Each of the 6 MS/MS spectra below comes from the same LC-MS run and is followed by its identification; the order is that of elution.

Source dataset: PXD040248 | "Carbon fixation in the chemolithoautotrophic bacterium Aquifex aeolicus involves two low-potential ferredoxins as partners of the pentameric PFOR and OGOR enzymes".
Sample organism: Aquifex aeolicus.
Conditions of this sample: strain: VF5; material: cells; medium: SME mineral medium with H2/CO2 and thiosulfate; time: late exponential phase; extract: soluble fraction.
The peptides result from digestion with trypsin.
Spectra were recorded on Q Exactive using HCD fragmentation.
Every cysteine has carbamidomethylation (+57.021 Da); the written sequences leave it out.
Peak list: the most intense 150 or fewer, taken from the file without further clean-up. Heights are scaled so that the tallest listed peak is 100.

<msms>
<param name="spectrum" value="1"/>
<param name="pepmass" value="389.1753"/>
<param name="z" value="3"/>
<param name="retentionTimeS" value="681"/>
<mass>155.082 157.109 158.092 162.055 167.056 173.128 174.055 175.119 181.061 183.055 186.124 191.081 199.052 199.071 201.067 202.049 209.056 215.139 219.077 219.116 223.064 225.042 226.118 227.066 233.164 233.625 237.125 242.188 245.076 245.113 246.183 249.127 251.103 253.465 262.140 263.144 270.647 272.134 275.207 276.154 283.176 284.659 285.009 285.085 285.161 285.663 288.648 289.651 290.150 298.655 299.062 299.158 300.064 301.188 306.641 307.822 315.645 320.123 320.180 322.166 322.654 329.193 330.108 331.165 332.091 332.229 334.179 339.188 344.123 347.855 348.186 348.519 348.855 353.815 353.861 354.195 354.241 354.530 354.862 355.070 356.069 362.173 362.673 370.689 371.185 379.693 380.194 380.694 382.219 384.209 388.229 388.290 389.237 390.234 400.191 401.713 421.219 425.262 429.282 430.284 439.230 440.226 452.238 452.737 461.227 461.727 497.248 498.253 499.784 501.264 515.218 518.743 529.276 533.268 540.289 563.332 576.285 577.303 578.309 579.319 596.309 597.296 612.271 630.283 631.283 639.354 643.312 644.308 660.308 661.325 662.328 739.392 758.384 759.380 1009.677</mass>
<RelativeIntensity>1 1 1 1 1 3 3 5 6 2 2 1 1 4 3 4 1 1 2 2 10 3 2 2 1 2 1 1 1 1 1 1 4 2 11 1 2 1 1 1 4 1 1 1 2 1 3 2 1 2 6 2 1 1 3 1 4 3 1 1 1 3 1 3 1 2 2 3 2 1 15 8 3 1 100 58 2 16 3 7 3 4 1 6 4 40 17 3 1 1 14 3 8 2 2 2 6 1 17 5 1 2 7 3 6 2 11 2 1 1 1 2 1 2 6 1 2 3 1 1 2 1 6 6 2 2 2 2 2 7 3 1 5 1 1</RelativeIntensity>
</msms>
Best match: EDYPQRDDK (very high)
Share of listed intensity explained: 25%
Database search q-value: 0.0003
From protein: Succinate dehydrogenase flavoprotein subunit (frdA, O66855)
Fragment ions: b2-H2O = 227.066 | b2 = 245.076 | y2-NH3 = 245.113 | y6+++ = 253.465 | y2 = 262.140 | y2 13C = 263.144 | y7+++ = 307.822 | y5-H2O++ = 322.166 | y5-NH3++ = 322.654 | y5++ = 331.165 | y6-H2O++ = 370.689 | y6-NH3++ = 371.185 | y6++ = 379.693 | y6++ 13C = 380.194 | y6++ 13C2 = 380.694 | internal PQR = 382.219 | internal QRD = 400.191 | y7++ = 461.227 | y7++ 13C = 461.727 | internal PQRD = 497.248 | internal PQRD 13C = 498.253 | internal QRDD = 515.218 | y8++ = 518.743 | y4 = 533.268 | internal PQRDD = 612.271 | y5-H2O = 643.312 | y5-NH3 = 644.308 | y5 = 661.325 | y5 13C = 662.328 | y6 = 758.384

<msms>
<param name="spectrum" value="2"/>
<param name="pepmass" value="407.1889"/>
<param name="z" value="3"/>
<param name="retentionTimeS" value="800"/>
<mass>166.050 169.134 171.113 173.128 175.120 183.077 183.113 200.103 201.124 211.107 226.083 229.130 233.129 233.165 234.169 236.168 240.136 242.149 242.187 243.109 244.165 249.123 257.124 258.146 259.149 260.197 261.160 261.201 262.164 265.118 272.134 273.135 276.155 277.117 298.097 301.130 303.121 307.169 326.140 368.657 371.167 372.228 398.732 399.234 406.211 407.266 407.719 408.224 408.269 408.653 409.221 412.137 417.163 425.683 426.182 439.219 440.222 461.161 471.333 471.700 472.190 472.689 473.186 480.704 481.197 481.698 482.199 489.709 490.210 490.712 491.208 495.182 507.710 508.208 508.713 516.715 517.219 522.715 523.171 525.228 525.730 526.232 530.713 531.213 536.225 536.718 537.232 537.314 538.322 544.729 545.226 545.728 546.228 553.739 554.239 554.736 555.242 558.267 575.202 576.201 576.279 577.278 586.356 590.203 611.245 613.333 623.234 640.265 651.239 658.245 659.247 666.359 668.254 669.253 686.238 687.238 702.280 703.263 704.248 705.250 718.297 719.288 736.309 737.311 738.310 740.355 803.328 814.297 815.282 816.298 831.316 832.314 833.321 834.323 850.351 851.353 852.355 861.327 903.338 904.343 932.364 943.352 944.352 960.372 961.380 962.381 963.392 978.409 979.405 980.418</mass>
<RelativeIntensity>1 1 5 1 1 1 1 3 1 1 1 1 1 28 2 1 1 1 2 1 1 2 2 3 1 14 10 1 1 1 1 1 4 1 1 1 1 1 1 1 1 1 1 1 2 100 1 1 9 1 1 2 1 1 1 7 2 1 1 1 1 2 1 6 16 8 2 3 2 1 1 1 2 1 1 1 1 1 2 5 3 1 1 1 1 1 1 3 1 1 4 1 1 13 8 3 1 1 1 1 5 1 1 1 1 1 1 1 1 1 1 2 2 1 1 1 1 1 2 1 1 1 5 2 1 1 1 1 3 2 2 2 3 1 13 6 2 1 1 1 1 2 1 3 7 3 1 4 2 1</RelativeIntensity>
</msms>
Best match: LGAQNCHYEK (very high)
Share of listed intensity explained: 41%
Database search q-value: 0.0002
From protein: Triosephosphate isomerase (tpiA, O66686)
Fragment ions: b2 = 171.113 | internal AQ = 200.103 | y3-H2O++ = 211.107 | b3 = 242.149 | internal QN = 243.109 | internal GAQ = 257.124 | y2-H2O = 258.146 | y2-H2O 13C = 259.149 | internal HY-CO = 273.135 | y2 = 276.155 | internal CH = 298.097 | internal HY = 301.130 | y5++ = 368.657 | internal GAQN = 371.167 | internal NCH = 412.137 | y6-NH3++ = 417.163 | y6++ = 425.683 | y6++ 13C = 426.182 | y3 = 439.219 | y3 13C = 440.222 | internal CHY = 461.161 | y7-H2O++ = 480.704 | y7-NH3++ = 481.197 | y7-NH3++ 13C = 481.698 | y7-NH3++ 13C2 = 482.199 | y7++ = 489.709 | y7++ 13C = 490.210 | y7++ 13C2 = 490.712 | y8-NH3++ = 516.715 | y8-NH3++ 13C = 517.219 | y8++ = 525.228 | y8++ 13C = 525.730 | y8++ 13C2 = 526.232 | y9-H2O++ = 544.729 | y9-NH3++ = 545.226 | y9-NH3++ 13C = 545.728 | y9-NH3++ 13C2 = 546.228 | y9++ = 553.739 | y9++ 13C = 554.239 | y9++ 13C2 = 554.736 | y9++ 13C3 = 555.242 | y4-H2O = 558.267 | internal NCHY = 575.202 | internal NCHY 13C = 576.201 | y4 = 576.279 | y4 13C = 577.278 | internal CHYE = 590.203 | y5-H2O = 718.297 | y5-NH3 = 719.288 | y5 = 736.309 | y5 13C = 737.311 | y5 13C2 = 738.310 | y6-NH3 = 833.321 | y6-NH3 13C = 834.323 | y6 = 850.351 | y6 13C = 851.353 | y6 13C2 = 852.355 | y7-NH3 = 961.380 | y7-NH3 13C = 962.381 | y7-NH3 13C2 = 963.392 | y7 = 978.409 | y7 13C = 979.405

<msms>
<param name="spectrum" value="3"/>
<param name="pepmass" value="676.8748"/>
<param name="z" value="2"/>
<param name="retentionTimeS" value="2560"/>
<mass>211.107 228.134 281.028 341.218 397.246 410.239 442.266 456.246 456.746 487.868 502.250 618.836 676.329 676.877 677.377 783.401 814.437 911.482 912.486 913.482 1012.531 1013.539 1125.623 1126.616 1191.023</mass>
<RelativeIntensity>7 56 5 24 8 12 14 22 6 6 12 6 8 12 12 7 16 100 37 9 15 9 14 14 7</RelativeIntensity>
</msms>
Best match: VQLTPPSKPEEK (high)
Share of listed intensity explained: 89%
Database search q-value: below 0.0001
From protein: Diaminopimelate epimerase (dapF, O67693)
Fragment ions: b2-NH3 = 211.107 | b2 = 228.134 | b3 = 341.218 | internal PPSK = 410.239 | b4 = 442.266 | y8++ = 456.246 | y8++ 13C = 456.746 | y4 = 502.250 | precursor++ = 676.877 | precursor++ 13C = 677.377 | y7 = 814.437 | y8 = 911.482 | y8 13C = 912.486 | y8 13C2 = 913.482 | y9 = 1012.531 | y9 13C = 1013.539 | y10 = 1125.623 | y10 13C = 1126.616

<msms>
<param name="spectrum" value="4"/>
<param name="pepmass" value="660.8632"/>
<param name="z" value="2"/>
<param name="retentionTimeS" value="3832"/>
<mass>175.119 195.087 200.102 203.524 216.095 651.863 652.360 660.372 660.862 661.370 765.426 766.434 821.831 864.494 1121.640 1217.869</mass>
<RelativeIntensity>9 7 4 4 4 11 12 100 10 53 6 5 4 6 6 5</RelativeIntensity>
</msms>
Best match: QAGSLVADKYLR (high)
Share of listed intensity explained: 28%
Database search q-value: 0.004
From protein: Alanine--tRNA ligase (alaS, O67323)
Fragment ions: y1 = 175.119 | b2 = 200.102 | precursor-H2O++ = 651.863 | precursor-NH3++ = 652.360 | precursor++ = 660.862 | y6 = 765.426 | y6 13C = 766.434 | y7 = 864.494 | y10 = 1121.640

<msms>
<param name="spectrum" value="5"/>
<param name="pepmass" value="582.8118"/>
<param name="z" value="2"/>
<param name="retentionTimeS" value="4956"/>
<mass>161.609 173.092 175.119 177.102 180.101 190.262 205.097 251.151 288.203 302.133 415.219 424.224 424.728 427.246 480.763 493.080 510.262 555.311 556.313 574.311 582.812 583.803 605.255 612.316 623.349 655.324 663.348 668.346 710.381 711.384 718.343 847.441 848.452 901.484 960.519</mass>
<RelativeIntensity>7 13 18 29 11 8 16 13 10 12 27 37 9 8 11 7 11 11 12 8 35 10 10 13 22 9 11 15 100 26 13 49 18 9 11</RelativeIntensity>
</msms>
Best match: GFLHSLYTAR (very high)
Share of listed intensity explained: 68%
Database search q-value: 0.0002
From protein: Peptide maturation (pmbA, O67719)
Fragment ions: internal TA = 173.092 | y1 = 175.119 | a2 = 177.102 | b2 = 205.097 | internal LH = 251.151 | y7-H2O++ = 415.219 | y7++ = 424.224 | y7++ 13C = 424.728 | y8++ = 480.763 | y4 = 510.262 | precursor++ = 582.812 | y5 = 623.349 | y6 = 710.381 | y6 13C = 711.384 | y7 = 847.441 | y8 = 960.519

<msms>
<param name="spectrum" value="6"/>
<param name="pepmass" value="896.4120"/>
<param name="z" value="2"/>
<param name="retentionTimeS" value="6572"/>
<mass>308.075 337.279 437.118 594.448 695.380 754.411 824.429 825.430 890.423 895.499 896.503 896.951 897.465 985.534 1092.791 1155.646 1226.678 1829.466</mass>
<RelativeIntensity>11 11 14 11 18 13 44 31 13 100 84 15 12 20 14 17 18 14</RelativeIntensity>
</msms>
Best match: M[Oxidation]CEEAGITFIGPHWK (high)
Share of listed intensity explained: 17%
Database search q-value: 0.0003
From protein: Pyruvate carboxylase n-terminal domain (pycB, O67483)
Fragment ions: b2 = 308.075 | b3 = 437.118 | y8 = 985.534 | y10 = 1155.646 | y11 = 1226.678